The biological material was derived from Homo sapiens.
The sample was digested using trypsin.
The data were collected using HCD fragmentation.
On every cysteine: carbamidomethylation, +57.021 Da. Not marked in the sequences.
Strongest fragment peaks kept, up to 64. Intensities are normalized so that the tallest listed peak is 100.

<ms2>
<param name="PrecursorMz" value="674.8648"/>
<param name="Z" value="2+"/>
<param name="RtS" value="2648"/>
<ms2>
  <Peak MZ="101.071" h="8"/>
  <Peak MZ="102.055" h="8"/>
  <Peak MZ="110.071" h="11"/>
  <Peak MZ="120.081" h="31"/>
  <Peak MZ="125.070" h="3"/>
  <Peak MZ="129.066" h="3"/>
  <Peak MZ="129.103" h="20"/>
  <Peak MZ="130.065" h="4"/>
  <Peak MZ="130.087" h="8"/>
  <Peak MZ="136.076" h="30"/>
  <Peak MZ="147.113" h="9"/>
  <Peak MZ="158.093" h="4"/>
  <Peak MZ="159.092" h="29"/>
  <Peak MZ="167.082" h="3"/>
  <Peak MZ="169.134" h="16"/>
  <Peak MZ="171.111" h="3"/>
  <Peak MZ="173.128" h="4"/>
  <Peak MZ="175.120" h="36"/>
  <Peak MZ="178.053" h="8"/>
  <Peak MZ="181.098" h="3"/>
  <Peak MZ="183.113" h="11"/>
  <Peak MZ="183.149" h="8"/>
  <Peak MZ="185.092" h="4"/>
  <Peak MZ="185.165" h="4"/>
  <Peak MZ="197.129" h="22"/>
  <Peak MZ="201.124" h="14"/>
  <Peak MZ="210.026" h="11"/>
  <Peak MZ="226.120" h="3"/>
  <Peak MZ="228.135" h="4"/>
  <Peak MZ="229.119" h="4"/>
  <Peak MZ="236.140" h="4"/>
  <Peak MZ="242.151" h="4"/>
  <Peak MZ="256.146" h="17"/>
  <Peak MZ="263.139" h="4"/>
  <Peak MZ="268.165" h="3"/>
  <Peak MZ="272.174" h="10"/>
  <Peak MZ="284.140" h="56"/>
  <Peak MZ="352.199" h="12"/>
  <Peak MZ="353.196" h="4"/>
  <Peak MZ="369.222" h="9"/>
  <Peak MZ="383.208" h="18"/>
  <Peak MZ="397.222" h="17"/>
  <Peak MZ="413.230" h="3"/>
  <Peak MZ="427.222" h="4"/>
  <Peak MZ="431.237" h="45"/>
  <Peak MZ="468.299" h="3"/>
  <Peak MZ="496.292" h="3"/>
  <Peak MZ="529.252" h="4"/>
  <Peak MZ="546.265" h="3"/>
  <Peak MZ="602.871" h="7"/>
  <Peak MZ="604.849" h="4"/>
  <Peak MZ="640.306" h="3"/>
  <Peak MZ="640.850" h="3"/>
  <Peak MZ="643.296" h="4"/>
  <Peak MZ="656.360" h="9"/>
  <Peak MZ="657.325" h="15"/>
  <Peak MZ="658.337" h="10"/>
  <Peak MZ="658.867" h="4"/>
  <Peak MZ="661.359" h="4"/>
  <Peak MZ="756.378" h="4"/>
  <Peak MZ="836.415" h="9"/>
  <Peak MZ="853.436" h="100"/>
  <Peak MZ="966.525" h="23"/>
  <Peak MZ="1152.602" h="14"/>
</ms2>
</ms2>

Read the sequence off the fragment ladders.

The precursor, m/z 674.8648 with charge state 2+, has neutral mass 1347.715 Da.

Starting from water plus a proton (19.018), the y series reads from the C-terminus:
y1 175.120: +156.102 = R
y2 272.174: +97.054 = P
y3 369.222: +97.048 = P
y4 529.252: +160.030 = C(+57.02)
y5 643.296: +114.044 = N
y6 756.378: +113.082 = L/I
y7 853.436: +97.058 = P
y8 966.525: +113.089 = L/I
y9 1152.602: +186.077 = W
Gap from the last y ion to MH+: 196.12 = a gap, perhaps P + V

b series, N-terminal end first, starting from the mass of a proton (1.007):
b2 197.129: +196.122 = a gap, perhaps P + V
b3 383.208: +186.079 = W
b4 496.292: +113.084 = L/I

So far the sequence reads [196.122]WLPLNCPPR, with masses in place of the unread parts. L is written for L/I.

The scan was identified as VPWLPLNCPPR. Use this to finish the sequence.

The gap of 196.122 is VP, calculated 196.121.
Its calculated mass is 1347.712 Da, and the precursor gives 1347.715.

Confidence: near certain
Assigned peaks:
m/z 175.120: y1
m/z 272.174: y2
m/z 369.222: y3
m/z 529.252: y4
m/z 643.296: y5
m/z 756.378: y6
m/z 853.436: y7
m/z 427.222: y7 2+
m/z 966.525: y8
m/z 1152.602: y9
m/z 197.129: b2
m/z 383.208: b3
m/z 496.292: b4
m/z 158.093: y1-NH3
m/z 352.199: y3-NH3
m/z 836.415: y7-NH3
m/z 169.134: a2
m/z 468.299: a4
m/z 228.135: int(LN)
m/z 256.146: int(PW-CO)
m/z 284.140: int(PW)
m/z 397.222: int(PWL)
m/z 159.092: W immonium